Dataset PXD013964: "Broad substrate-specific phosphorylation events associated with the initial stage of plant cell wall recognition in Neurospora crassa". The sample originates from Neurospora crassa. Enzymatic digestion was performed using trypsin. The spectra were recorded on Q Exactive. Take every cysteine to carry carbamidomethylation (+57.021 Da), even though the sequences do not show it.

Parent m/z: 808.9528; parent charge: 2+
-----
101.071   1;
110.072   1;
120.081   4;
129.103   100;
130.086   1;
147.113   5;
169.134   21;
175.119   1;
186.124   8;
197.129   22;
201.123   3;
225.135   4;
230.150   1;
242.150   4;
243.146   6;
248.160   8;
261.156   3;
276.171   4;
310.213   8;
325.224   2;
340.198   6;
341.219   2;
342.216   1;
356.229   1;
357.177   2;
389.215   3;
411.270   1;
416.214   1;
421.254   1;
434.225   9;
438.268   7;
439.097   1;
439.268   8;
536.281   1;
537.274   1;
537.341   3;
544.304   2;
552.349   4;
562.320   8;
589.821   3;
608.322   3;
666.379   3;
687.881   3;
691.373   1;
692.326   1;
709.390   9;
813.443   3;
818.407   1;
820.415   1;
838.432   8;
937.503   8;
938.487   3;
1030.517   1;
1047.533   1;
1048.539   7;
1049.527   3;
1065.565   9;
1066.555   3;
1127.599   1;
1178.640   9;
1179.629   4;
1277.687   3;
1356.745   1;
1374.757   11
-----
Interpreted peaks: 147.113 [y1 +K] | 248.160 [y2 +T] | 434.225 [y4 +GE] | 562.320 [y5 +K] | 709.390 [y6 +F] | 838.432 [y7 +E] | 937.503 [y8 +V] | 1065.565 [y9 +Q] | 1178.640 [y10 +I] | 589.821 [y10 2+] | 1374.757 [y12 +PV] | 687.881 [y12 2+] | 243.146 [b3 +GGK] | 340.198 [b4 +P] | 439.268 [b5 +V] | 552.349 [b6 +I] | 129.103 [y1-H2O] | 130.086 [y1-NH3] | 230.150 [y2-H2O] | 416.214 [y4-H2O] | 544.304 [y5-H2O] | 691.373 [y6-H2O] | 820.415 [y7-H2O] | 1047.533 [y9-H2O] | 1048.539 [y9-NH3] | 1356.745 [y12-H2O] | 225.135 [b3-H2O] | 421.254 [b5-H2O] | 411.270 [a5] | 310.213 [PVI internal] | 325.224 [KPV internal] | 341.219 [VIQ internal] | 357.177 [QVE internal] | 438.268 [PVIQ internal] | 537.341 [PVIQV internal] | 666.379 [PVIQVE internal] | 101.071 [imm. Q] | 120.081 [imm. F]
Peptide: GGKPVIQVEFKGETK
Estimated probability: 0.99
Alternative assignments: none in contention
Calculated monoisotopic mass: 1615.8934 Da
Share of listed intensity explained: 72%
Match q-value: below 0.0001
Protein: Heat shock 70 kDa protein (hsps-1, Q01233)
Position in protein: 96-110
Measured neutral mass: 1615.891 Da
Order taken from the database: G1-K3, G12-E13